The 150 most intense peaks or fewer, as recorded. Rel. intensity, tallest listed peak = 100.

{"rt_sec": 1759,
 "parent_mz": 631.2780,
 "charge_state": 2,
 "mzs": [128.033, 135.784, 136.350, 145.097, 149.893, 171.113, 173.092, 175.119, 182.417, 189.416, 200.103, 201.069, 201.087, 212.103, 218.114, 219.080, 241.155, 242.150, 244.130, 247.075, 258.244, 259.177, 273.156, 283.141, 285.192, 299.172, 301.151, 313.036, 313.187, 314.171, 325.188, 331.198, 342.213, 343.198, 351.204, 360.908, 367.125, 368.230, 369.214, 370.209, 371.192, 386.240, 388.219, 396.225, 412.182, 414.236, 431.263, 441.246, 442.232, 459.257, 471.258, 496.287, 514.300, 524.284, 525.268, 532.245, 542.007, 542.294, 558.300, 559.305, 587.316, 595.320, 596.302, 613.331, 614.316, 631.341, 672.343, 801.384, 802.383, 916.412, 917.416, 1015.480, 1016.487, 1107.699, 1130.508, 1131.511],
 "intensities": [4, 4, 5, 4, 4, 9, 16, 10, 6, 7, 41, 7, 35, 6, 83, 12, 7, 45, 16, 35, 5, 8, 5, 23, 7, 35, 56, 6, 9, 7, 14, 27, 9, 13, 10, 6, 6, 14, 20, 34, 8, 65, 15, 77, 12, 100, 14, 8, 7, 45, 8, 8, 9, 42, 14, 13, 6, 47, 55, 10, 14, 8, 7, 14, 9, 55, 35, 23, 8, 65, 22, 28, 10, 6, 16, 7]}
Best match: MDVDENPNTAR (0.99)
Modifications: none | Calculated mass: 1260.5405 Da | Bond coverage: 7 of 10 | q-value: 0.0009 | Observed mass: 1260.541 Da | Order not fixed by the main ion series: P7-A10
What each peak is: 916.412 (y8), 558.300 (y5), 247.075 (b2), 672.343 (y6), 1015.480 (y9), 801.384 (y7), 917.416 (y8 M+1), 1130.508 (y10), 219.080 (a2), 559.305 (y5 M+1), 1016.487 (y9 M+1), 175.119 (y1), 802.383 (y7 M+1), 1131.511 (y10 M+1)

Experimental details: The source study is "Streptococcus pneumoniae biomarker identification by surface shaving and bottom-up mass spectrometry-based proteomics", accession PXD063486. The sample was prepared from Streptococcus pneumoniae. Sample details: strain: CCUG 17113; material: intact cells (surface-shaved peptides); medium: Columbia agar with 5% horse blood; time: 18 h (stationary phase); extract: trypsin surface shaving; method: Orbitrap Fusion Lumos, DDA. Digest: trypsin.